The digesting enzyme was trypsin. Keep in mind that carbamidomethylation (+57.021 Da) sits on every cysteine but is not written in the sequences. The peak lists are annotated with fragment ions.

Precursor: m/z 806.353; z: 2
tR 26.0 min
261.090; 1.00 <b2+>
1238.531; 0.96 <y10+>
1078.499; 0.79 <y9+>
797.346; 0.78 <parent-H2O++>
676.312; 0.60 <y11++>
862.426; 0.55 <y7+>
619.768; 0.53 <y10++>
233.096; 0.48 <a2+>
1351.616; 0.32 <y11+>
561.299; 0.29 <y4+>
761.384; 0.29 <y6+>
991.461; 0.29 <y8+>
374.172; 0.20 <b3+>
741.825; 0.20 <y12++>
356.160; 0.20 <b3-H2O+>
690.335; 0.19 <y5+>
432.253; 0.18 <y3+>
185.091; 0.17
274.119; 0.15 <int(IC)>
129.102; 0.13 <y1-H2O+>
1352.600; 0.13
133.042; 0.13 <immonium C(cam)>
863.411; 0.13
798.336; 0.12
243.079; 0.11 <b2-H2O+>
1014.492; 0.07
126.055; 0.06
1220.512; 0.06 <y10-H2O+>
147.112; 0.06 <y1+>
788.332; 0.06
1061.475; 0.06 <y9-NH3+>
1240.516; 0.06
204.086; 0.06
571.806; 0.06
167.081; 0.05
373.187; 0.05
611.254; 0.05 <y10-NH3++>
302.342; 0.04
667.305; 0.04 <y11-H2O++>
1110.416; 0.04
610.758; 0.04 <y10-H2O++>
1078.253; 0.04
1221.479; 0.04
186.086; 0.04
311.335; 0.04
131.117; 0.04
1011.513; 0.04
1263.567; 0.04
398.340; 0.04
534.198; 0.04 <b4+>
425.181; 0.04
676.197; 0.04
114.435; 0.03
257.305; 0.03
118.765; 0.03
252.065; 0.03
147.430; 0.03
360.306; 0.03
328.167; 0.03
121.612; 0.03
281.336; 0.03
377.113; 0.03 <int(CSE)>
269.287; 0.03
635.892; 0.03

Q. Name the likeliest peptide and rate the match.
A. EMICSETAEEREK - near certain, 99%

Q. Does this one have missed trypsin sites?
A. Cleavage did not occur after R11; the total is 1.

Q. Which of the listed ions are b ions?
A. b2, b3 and b4.

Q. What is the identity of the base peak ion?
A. m/z 261.090, ion b2+, the first 2 residues (EM), charge 1+.

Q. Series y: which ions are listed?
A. y1, y3, y4, y5, y6, y7, y8, y9, y10, y11 and y12.